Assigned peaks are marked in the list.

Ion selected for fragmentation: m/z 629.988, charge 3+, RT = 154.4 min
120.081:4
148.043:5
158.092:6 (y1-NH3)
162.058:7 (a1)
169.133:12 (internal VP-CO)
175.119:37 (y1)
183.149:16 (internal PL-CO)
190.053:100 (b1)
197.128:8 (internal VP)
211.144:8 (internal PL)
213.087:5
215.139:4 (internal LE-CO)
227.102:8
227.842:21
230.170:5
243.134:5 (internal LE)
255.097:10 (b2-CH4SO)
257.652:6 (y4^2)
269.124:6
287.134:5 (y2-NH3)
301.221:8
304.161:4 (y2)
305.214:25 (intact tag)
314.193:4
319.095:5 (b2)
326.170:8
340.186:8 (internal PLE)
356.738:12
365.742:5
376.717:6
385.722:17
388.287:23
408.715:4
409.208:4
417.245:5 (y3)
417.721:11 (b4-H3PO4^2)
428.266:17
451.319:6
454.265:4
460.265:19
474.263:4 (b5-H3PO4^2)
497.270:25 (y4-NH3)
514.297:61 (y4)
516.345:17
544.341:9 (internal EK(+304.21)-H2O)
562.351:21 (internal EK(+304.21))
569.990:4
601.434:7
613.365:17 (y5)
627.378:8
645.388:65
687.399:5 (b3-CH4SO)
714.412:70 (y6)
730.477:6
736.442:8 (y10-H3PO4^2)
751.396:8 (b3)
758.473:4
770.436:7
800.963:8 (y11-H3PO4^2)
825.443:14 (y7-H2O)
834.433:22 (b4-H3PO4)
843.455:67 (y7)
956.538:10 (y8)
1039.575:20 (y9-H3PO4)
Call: (+42.01)-M(+15.99)EK(+304.21)T(+79.97)LETVPLER - 99%
Share of listed intensity explained: 68%
Bonds covered: 11 of 11
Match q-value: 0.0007
Protein's organism: Homo sapiens
Precursor neutral mass: 1886.942 Da

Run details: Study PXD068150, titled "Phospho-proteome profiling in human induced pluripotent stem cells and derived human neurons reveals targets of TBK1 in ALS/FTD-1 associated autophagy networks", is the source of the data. Taxon: Homo sapiens. Sample details: method: TMTpro 18-plex, Orbitrap HCD MS2. The protease here was trypsin. Fragmentation technique: HCD.